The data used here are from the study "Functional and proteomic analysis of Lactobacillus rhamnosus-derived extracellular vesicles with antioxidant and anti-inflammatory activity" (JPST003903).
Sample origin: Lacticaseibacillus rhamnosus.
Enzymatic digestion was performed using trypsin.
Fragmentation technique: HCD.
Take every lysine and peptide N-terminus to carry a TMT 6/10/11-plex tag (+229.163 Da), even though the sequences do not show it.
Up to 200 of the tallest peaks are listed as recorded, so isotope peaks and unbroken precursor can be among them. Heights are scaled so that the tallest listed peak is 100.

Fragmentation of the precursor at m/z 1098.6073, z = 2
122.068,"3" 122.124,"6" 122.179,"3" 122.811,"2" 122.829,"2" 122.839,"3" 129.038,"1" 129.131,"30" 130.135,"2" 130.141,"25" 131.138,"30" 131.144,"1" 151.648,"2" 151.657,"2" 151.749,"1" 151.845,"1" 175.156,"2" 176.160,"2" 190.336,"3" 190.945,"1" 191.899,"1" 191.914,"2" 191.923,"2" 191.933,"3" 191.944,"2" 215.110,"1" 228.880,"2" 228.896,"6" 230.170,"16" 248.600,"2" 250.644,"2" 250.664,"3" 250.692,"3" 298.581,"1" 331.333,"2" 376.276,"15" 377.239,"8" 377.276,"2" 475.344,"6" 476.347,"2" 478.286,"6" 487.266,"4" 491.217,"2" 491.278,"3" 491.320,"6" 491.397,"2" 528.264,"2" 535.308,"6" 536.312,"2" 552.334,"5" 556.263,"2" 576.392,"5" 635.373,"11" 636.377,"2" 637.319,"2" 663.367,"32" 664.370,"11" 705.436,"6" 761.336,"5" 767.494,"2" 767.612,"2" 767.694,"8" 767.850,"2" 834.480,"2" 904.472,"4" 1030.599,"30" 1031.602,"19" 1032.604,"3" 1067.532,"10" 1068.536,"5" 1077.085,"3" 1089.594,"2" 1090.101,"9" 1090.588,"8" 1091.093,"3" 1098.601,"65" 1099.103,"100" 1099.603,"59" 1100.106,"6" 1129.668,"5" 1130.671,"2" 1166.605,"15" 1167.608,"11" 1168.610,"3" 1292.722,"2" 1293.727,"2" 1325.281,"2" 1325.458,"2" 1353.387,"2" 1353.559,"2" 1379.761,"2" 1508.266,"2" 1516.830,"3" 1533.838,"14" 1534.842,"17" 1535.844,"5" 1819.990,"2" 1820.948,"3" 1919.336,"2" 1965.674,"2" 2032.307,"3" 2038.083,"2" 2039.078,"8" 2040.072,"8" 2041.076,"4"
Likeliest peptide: FTGQPGSYVPVEETVK - near certain
Modifications: only the fixed ones
Calculated mass: 2195.1880 Da
Precursor error: +5.5 ppm
Intensity explained: 77%
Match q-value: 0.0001
Protein: ATP synthase subunit beta (atpD, A0A171J9P8)
Protein positions: 417-432
Protein's organism: Lacticaseibacillus rhamnosus
Precursor neutral mass: 2195.200 Da
Stretches of unproven order: P5-G6, P10-V11
Interpreted peaks: 129.131 = reporter ion; 130.135 = reporter ion; 130.141 = reporter ion; 131.138 = reporter ion; 131.144 = reporter ion; 230.170 = whole tag; 376.276 = y1; 377.239 = b1; 377.276 = y1 isotope; 475.344 = y2; 476.347 = y2 isotope; 478.286 = b2; 535.308 = b3; 536.312 = b3 isotope; 556.263 = internal PVEET; 576.392 = y3; 635.373 = a4; 636.377 = a4 isotope; 663.367 = b4; 664.370 = b4 isotope; 705.436 = y4; 834.480 = y5; 904.472 = b7; 1030.599 = y7; 1031.602 = y7 isotope; 1032.604 = y7 2nd isotope; 1067.532 = b8; 1068.536 = b8 isotope; 1089.594 = p-H2O++; 1098.601 = p++; 1099.103 = p++ isotope; 1099.603 = p++ 2nd isotope; 1100.106 = p++ 3rd isotope; 1129.668 = y8; 1130.671 = y8 isotope; 1166.605 = b9; 1167.608 = b9 isotope; 1168.610 = b9 2nd isotope; 1292.722 = y9; 1293.727 = y9 isotope; 1379.761 = y10; 1533.838 = y12; 1534.842 = y12 isotope; 1535.844 = y12 2nd isotope